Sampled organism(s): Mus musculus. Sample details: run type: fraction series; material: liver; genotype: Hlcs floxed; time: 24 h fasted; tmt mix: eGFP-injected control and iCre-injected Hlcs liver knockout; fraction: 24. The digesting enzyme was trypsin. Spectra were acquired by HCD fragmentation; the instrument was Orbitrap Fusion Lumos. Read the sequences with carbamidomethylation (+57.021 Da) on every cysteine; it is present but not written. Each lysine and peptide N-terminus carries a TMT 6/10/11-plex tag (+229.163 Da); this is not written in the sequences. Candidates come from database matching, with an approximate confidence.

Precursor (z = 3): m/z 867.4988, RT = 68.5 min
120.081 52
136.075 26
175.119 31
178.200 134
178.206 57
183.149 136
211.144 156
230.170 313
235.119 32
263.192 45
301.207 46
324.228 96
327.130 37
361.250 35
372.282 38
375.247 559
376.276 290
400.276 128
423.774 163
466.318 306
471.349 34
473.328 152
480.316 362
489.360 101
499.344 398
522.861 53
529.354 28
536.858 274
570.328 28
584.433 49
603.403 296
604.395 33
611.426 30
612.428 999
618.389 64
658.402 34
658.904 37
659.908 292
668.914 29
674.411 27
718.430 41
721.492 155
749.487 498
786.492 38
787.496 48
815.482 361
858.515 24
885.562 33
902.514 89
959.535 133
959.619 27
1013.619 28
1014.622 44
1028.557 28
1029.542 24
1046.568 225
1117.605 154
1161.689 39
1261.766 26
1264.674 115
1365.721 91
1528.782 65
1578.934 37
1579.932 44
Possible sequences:
  AVVLHPLLYTFASGSPDNIK (prob. 99%)
PTMs: only the fixed ones | Calculated mass: 2599.4780 Da | Precursor error: -1.3 ppm | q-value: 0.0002 | Source protein: Pleiotropic regulator 1 (Plrg1, Q922V4)
Explained peaks: 120.081 -> imm F; 136.075 -> imm Y; 183.149 -> int PL-CO; 211.144 -> int PL; 230.170 -> intact tag; 235.119 -> int HP; 301.207 -> b(1); 324.228 -> int PLL; 327.130 -> int PDN; 372.282 -> a(2); 375.247 -> b(5)++; 376.276 -> y(1); 400.276 -> b(2); 423.774 -> b(6)++; 471.349 -> a(3); 480.316 -> b(7)++; 489.360 -> y(2); 499.344 -> b(3); 536.858 -> b(8)++; 584.433 -> a(4); 603.403 -> y(3); 612.428 -> b(4); 618.389 -> b(9)++; 659.908 -> b(10)-H2O++; 668.914 -> b(10)++; 718.430 -> y(4); 721.492 -> a(5); 749.487 -> b(5); 815.482 -> y(5); 902.514 -> y(6); 959.535 -> y(7); 959.619 -> b(7); 1028.557 -> y(8)-H2O; 1029.542 -> y(8)-NH3; 1046.568 -> y(8); 1117.605 -> y(9); 1264.674 -> y(10); 1365.721 -> y(11); 1528.782 -> y(12)